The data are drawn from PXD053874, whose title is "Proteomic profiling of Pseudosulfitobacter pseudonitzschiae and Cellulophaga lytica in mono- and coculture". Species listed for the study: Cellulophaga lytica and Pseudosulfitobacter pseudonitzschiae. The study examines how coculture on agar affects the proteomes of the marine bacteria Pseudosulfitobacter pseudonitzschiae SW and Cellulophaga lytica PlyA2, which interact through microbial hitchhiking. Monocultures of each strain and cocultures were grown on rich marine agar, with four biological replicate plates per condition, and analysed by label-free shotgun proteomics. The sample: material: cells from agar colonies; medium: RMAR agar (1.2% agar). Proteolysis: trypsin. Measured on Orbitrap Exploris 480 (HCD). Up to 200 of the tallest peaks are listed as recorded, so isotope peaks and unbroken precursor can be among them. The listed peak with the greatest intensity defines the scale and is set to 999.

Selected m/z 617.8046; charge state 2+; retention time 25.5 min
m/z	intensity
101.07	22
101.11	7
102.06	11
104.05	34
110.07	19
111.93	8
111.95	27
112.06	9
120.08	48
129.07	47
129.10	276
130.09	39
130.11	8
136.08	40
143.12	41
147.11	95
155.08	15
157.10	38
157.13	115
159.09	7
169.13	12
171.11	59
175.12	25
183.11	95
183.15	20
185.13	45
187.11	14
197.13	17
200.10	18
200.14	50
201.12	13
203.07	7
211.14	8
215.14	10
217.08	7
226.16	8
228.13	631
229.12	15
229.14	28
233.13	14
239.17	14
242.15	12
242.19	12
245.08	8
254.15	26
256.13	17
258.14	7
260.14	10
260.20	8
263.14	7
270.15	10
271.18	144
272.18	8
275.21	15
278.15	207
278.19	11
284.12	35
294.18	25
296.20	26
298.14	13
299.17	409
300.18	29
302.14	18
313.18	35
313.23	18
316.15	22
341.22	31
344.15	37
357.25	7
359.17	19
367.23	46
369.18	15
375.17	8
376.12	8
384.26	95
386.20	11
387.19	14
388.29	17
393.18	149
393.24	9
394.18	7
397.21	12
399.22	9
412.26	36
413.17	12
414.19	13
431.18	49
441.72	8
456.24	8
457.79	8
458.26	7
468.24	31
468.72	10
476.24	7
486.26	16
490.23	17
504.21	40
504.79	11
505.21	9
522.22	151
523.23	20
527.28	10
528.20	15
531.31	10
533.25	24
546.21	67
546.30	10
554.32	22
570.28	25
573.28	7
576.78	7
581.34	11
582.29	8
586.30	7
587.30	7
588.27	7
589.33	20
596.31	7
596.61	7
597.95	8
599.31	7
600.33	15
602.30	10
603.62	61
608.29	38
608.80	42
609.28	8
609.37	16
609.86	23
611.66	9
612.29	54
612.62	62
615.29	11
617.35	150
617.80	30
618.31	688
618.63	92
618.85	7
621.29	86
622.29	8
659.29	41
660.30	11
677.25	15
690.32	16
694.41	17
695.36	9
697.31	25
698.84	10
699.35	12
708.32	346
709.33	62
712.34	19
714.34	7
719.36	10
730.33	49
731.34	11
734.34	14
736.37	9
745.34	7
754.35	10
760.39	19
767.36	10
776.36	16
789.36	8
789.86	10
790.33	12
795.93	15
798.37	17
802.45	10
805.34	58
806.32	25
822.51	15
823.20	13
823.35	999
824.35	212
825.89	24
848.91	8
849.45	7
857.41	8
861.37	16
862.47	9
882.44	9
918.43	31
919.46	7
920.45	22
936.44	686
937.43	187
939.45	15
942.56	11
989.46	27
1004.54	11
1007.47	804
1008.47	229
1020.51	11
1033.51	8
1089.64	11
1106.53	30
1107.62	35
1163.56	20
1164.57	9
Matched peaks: 101.07 -> a2, 101.11 -> K immonium, 102.06 -> E immonium, 104.05 -> M immonium, 129.07 -> b2, 129.10 -> y1-H2O, 130.09 -> y1-NH3, 130.11 -> y1-H2O isotope, 143.12 -> internal VA-CO, 147.11 -> y1, 157.10 -> internal GV, 157.13 -> internal AI-CO, 171.11 -> internal VA, 185.13 -> internal AI, 187.11 -> internal SV, 200.14 -> a3, 201.12 -> internal ID-CO, 203.07 -> internal DS, 217.08 -> internal ED-CO, 228.13 -> b3, 229.12 -> internal ID, 245.08 -> internal ED, 260.14 -> y2-H2O, 271.18 -> a4, 272.18 -> a4 isotope, 278.15 -> y2, 284.12 -> internal DSV-H2O, 298.14 -> internal IDS-H2O, 299.17 -> b4, 300.18 -> b4 isotope, 302.14 -> internal DSV, 316.15 -> internal IDS, 341.22 -> internal GVAI, 344.15 -> internal VED, 375.17 -> y3-H2O, 376.12 -> internal EDM, 384.26 -> a5, 387.19 -> internal AIDS, 393.18 -> y3, 394.18 -> y3 isotope, 399.22 -> internal VAID, 412.26 -> b5, 431.18 -> internal DSVE, 468.72 -> y8 2+, 504.21 -> y4-H2O, 505.21 -> y4-H2O isotope, 522.22 -> y4, 523.23 -> y4 isotope, 527.28 -> b6, 573.28 -> y11-H2O 2+, 582.29 -> y11 2+, 596.31 -> b7-H2O, 608.80 -> precursor-H2O 2+, 617.80 -> precursor 2+, 621.29 -> y5, 622.29 -> y5 isotope, 690.32 -> y6-H2O, 708.32 -> y6, 709.33 -> y6 isotope, 805.34 -> y7-H2O, 806.32 -> y7-NH3, 823.35 -> y7, 824.35 -> y7 isotope, 918.43 -> y8-H2O, 936.44 -> y8, 937.43 -> y8 isotope, 939.45 -> b10-H2O, 989.46 -> y9-H2O, 1007.47 -> y9, 1008.47 -> y9 isotope, 1106.53 -> y10, 1163.56 -> y11
Possible sequences:
1. AGVAIDSVEDMK, secure
Cleavages seen: 11 of 11; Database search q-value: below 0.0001; Precursor neutral mass: 1233.595 Da; Order not fixed by the main ion series: none